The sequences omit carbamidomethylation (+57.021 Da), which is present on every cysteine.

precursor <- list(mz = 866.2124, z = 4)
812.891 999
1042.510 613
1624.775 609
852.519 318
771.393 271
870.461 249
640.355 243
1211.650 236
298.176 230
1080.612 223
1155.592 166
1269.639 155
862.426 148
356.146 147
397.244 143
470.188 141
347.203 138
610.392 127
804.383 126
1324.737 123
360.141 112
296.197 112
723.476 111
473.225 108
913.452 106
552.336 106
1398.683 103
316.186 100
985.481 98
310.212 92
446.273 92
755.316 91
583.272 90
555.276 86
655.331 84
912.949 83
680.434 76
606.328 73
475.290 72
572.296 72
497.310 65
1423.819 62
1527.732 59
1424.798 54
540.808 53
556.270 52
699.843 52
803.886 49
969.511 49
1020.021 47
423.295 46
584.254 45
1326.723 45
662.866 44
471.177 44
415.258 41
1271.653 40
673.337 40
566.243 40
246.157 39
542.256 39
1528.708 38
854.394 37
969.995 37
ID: TAKPVILEPMMLVTITVPEENLGDVMGHVTAR (confidence 99%)
Elemental formula: C152H257N39O46S3 | Calculated mass: 3460.8132 Da | Mass error: +2.1 ppm | Matched intensity: 87% | Backbone bonds with an ion: 24 of 31 | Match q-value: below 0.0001 | Source protein: Elongation factor G (fusA, Q8DVV4) | Protein positions: 594-625 | Species: Streptococcus mutans | Neutral mass: 3460.820 Da | Residues whose order the peaks leave open: T1-V5, T14-I15, G27-H28, A31-R32
Fragment annotation: 246.16 is y2+, 298.18 is internal TVP, 310.21 is internal PVI, 316.19 is internal TIT, 347.20 is y3+, 356.15 is internal PEE, 360.14 is internal PMM, 415.26 is internal VTIT, 423.30 is internal PVIL, 446.27 is y4+, 470.19 is internal PEEN, 473.23 is internal PMML, 475.29 is b9++, 497.31 is b5+, 540.81 is b10++, 552.34 is internal PVILE, 572.30 is internal PMMLV, 583.27 is internal PEENL, 606.33 is b11++, 610.39 is b6+, 640.36 is y6+, 662.87 is b12++, 673.34 is internal PMMLVT, 699.84 is y13++, 723.48 is b7+, 771.39 is y7+, 803.89 is y15-H2O++, 804.38 is y15-NH3++, 812.89 is y15++, 852.52 is b8+, 862.43 is y16++, 870.46 is y8+, 912.95 is y17++, 913.45 is y17++ 13C, 985.48 is y9+, 1020.02 is y19++, 1042.51 is y10+, 1080.61 is b10+, 1155.59 is y11+, 1211.65 is b11+, 1269.64 is y12+, 1324.74 is b12+, 1398.68 is y13+, 1423.82 is b13+, 1527.73 is y14+, 1624.78 is y15+

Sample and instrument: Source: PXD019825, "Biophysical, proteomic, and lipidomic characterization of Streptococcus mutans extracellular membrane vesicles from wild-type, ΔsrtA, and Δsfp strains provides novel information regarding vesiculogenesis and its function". Derived from Streptococcus mutans serotype C. The sample: material: cytoplasmic membrane; medium: Terleckyj defined medium; genotype: sfp deletion. The digest was prepared with trypsin. Mass spectrometer: Q Exactive HF.